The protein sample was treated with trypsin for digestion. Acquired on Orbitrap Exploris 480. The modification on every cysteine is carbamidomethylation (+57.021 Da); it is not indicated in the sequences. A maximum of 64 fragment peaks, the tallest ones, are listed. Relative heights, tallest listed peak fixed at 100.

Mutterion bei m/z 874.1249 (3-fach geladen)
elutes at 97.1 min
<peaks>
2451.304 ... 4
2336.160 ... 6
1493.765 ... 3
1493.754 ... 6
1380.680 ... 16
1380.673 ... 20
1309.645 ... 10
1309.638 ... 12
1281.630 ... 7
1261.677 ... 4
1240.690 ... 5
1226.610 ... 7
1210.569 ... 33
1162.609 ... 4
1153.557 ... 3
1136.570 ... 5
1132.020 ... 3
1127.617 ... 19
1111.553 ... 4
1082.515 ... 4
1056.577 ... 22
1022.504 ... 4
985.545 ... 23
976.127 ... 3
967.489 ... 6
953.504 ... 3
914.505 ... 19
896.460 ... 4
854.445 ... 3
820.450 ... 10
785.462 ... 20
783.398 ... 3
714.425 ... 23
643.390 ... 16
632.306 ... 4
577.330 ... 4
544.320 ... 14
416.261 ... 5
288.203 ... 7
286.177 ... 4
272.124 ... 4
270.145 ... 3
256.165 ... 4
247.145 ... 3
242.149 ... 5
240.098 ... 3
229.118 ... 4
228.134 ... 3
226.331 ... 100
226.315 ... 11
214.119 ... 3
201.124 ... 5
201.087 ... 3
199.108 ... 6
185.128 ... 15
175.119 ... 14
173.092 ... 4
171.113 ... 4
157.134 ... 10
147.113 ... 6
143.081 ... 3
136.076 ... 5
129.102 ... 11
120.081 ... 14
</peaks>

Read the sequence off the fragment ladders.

Neutral mass 2619.353 Da (precursor m/z 874.1249, 3+).

y ladder from the C-terminus, baseline water + proton = 19.018:
y1 175.119: +156.101 = R
y2 288.203: +113.084 = L/I
y3 416.261: +128.058 = Q
y4 544.320: +128.059 = Q
y5 643.390: +99.070 = V
y6 714.425: +71.035 = A
y7 785.462: +71.037 = A
y8 914.505: +129.043 = E
y9 985.545: +71.040 = A
y10 1056.577: +71.032 = A
y11 1127.617: +71.040 = A
y12 1240.690: +113.073 = L/I
Taking the last y ion from MH+ leaves 1379.67 = a gap, left open

For the b series, read from the N-terminus and start from a proton (1.007):
b ion 967.489: +966.482 = a gap, left open
b ion 1082.515: +115.026 = D
b ion 1153.557: +71.042 = A
b ion 1210.569: +57.012 = G
b ion 1309.638: +99.069 = V
b ion 1380.673: +71.035 = A
b ion 1493.754: +113.081 = L/I

Combined: <966.482>DAGVALAAAEAAVQQLR. These steps give only the mass of each gap. Leu and Ile weigh the same, so both are written L.

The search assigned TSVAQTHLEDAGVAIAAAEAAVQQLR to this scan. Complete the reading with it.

966.482 Da is TSVAQTHLE, whose residues add up to 966.477.
Calculated mass 2619.362 Da; observed 2619.353 Da.

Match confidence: 0.98
Ions assigned:
y1 175.12
y2 288.20
y3 416.26
y4 544.32
y5 643.39
y6 714.43
y7 785.46
y8 914.51
y9 985.55
y10 1056.58
y11 1127.62
y12 1240.69
b9 967.49
b10 1082.52
b11 1153.56
b12 1210.57
b13 1309.64
b14 1380.67
b15 1493.75
b3-H2O 270.15
internal AA 143.08
internal AI-CO 157.13
internal VA 171.11
internal AE-CO 173.09
internal AI 185.13
internal AE 201.09
internal AAA 214.12
internal VQ 228.13
internal QL 242.15
internal AIA 256.17
internal AAE 272.12